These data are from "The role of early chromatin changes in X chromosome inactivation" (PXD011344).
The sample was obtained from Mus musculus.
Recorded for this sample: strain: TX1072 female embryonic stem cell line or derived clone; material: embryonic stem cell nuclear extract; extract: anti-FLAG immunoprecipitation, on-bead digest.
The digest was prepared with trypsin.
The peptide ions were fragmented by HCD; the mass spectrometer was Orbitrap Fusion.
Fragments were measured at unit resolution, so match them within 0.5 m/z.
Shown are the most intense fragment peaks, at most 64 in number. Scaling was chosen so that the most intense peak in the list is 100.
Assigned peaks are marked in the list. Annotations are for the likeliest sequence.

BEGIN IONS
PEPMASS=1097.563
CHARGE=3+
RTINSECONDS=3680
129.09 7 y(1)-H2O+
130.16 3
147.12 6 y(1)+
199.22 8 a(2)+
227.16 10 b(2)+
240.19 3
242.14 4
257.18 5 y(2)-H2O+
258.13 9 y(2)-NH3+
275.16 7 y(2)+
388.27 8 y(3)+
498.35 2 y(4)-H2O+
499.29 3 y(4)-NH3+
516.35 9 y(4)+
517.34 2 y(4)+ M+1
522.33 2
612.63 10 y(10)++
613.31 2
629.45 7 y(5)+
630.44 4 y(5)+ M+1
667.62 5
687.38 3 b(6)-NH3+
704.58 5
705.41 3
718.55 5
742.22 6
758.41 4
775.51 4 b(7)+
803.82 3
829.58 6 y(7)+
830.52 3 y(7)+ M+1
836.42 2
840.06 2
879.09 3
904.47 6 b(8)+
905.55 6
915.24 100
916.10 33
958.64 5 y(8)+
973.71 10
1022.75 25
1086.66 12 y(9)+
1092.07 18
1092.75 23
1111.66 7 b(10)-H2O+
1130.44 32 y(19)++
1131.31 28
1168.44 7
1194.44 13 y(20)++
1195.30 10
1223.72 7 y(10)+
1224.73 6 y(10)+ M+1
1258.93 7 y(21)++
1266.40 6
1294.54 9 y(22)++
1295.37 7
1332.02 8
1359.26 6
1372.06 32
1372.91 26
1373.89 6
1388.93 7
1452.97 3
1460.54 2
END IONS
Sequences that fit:
* LLFSNEAEKPTTNSYLMQHQESIIQLQK (99%)
Modifications: none
Calculated monoisotopic mass: 3289.6653 Da
Share of listed intensity explained: 34%
Backbone bonds with an ion: 14 of 27